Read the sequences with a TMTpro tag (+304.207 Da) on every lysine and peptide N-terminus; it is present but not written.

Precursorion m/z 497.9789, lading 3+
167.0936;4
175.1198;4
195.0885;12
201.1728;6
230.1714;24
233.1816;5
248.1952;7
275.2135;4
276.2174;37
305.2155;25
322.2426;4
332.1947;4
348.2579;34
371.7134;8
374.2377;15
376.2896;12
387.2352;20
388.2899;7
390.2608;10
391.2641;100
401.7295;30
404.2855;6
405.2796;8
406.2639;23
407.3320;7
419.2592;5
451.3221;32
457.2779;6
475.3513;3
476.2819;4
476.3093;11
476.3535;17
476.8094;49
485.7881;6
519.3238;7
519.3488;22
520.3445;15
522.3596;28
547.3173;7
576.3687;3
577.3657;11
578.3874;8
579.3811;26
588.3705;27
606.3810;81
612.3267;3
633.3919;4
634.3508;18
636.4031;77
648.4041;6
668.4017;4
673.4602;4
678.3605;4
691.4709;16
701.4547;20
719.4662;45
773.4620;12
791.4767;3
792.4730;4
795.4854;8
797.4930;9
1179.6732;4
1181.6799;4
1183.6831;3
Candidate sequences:
* TLSLHGGAK [high]
Calculated mass: 1490.9066 Da
Intensity explained: 48%
Protein match: Homeobox protein engrailed-2 (En2, P09066)
Protein positions: 151-159
Stretches of unproven order: none
Fragment assignments: 606.3810 b3, 636.4031 y4, 719.4662 b4, 451.3221 y1, 522.3596 y2, 588.3705 b3-H2O, 579.3811 y3, 305.2155 intact tag, 406.2639 b1, 519.3488 b2, 701.4547 b4-H2O, 387.2352 y5^2+, 691.4709 a4, 195.0885 internal-HG, 773.4620 y5, 578.3874 a3, 457.2779 b6^2+, 485.7881 b7^2+, 167.0936 internal-HG-CO

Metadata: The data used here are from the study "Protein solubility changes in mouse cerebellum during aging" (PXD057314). The sample was prepared from Mus musculus. The sample: run type: fraction series; material: cerebellum; fraction: 20. Proteolytic enzyme: trypsin. The instrument was Orbitrap Exploris 480, and the fragmentation method was HCD.